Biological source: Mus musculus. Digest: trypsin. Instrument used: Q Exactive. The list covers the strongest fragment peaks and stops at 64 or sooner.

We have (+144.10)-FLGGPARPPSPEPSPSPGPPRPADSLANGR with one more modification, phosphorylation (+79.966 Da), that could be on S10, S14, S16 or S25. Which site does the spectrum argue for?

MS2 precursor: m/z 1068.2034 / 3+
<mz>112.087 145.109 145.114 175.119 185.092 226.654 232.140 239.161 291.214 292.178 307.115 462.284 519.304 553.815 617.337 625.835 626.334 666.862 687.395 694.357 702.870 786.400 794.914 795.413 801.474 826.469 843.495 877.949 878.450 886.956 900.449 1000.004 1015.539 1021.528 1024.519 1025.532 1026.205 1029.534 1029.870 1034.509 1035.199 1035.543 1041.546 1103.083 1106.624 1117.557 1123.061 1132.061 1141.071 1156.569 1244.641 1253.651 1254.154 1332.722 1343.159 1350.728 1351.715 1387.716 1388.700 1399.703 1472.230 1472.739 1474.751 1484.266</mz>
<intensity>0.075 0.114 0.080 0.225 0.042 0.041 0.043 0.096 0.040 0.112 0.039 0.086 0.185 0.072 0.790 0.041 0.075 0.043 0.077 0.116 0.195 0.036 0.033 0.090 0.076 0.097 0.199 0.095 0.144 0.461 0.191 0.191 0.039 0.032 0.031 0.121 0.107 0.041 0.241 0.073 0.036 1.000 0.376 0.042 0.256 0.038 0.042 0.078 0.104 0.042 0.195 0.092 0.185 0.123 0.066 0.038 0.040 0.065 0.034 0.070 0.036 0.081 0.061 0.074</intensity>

Modification at S10 explains y18 2+ at 886.956 and y20 2+ at 1000.004; modification at S14 does not. Judged by y16 2+ at 794.914, y18 2+ at 886.956 and y20 2+ at 1000.004, the fit is to S10 and not to S16. The site that agrees with y6 at 617.337, y14 2+ at 702.870 and y18 2+ at 886.956 is S10 and not S25. The site is S10: (+144.10)-FLGGPARPPS(+79.97)PEPSPSPGPPRPADSLANGR.

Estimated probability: 99%
Explained peaks:
mz,ion
112.087,Imm-R-NH3
145.109,tag ion
175.119,y1
185.092,PS internal
232.140,y2
292.178,b1
462.284,b3
519.304,b4
553.815,b10-H3PO4 2+
617.337,y6
625.835,y12 2+
666.862,b12-H3PO4 2+
687.395,b6
694.357,y14-NH3 2+
702.870,y14 2+
786.400,y16-NH3 2+
794.914,y16 2+
826.469,b7-NH3
843.495,b7
877.949,y18-H2O 2+
878.450,y18-NH3 2+
886.956,y18 2+
900.449,y9
1000.004,y20 2+
1034.509,y21-H3PO4 2+
1035.543,precursor-H3PO4 3+
1103.083,b21-H3PO4 2+
1106.624,b10-H3PO4
1244.641,b24-H3PO4 2+
1332.722,b12-H3PO4
1387.716,y14-NH3
1474.751,y15-NH3